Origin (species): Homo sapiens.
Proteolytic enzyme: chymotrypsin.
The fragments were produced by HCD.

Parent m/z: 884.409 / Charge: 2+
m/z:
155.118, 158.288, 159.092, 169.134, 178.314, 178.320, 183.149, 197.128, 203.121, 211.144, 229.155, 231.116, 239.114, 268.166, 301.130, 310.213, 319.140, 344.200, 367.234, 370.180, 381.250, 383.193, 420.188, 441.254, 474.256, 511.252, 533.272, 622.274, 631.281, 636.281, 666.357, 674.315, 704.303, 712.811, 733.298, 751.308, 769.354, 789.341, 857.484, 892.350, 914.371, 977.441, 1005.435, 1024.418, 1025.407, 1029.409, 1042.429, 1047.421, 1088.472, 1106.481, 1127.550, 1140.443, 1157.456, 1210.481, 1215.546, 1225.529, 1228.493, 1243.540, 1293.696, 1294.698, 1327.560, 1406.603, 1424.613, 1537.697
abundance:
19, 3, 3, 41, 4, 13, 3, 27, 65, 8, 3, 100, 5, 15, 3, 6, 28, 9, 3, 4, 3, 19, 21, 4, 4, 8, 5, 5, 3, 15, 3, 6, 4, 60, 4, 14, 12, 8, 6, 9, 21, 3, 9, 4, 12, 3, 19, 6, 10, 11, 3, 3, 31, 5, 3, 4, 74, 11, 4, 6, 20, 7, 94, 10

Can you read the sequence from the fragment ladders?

A neutral mass of 1766.803 Da follows from the precursor at m/z 884.409 with charge 2+.

y ladder from the C-terminus, baseline water + proton = 19.018:
y2 319.140: +300.122 = possibly H + Y, or N + W (order not shown)
y3 420.188: +101.048 = T
y4 533.272: +113.084 = L/I
y5 636.281: +103.009 = C
y6 751.308: +115.027 = D
y7 914.371: +163.063 = Y
y8 1042.429: +128.058 = Q
y9 1157.456: +115.027 = D
y10 1228.493: +71.037 = A
y11 1327.560: +99.067 = V
y12 1424.613: +97.053 = P
y13 1537.697: +113.084 = L/I
From the last y ion to the whole peptide (MH+): 230.11 = possibly M + V (order not shown)

b series, N-terminal residue first, counted from a proton (1.007):
b2 231.116: +230.109 = possibly E + T, or M + V (order not shown)
b3 344.200: +113.084 = L/I
b4 441.254: +97.054 = P

So far the sequence reads <gap 230.109>LPVADQYDCLT<gap 300.122>, with masses in place of the unread parts. Leu and Ile weigh the same, so both are written L.

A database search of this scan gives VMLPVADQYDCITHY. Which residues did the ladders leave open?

VM weighs 230.109, for the gap of 230.109.
HY weighs 300.122, for the gap of 300.122.
Whole peptide: calculated 1766.801 Da, measured 1766.803.

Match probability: 99%
Peaks accounted for: 169.134 = PV-CO internal; 183.149 = LP-CO internal; 197.128 = PV internal; 203.121 = a2+; 211.144 = LP internal; 231.116 = b2+; 239.114 = TH internal; 268.166 = PVA internal; 301.130 = y2-H2O+; 310.213 = LPV internal; 319.140 = y2+; 344.200 = b3+; 381.250 = LPVA internal; 383.193 = PVAD internal; 420.188 = y3+; 441.254 = b4+; 511.252 = PVADQ internal; 533.272 = y4+; 636.281 = y5+; 674.315 = PVADQY internal; 704.303 = y12-NH3++; 712.811 = y12++; 733.298 = y6-H2O+; 751.308 = y6+; 769.354 = y13++; 914.371 = y7+; 1024.418 = y8-H2O+; 1025.407 = y8-NH3+; 1042.429 = y8+; 1157.456 = y9+; 1210.481 = y10-H2O+; 1228.493 = y10+; 1327.560 = y11+; 1406.603 = y12-H2O+; 1424.613 = y12+; 1537.697 = y13+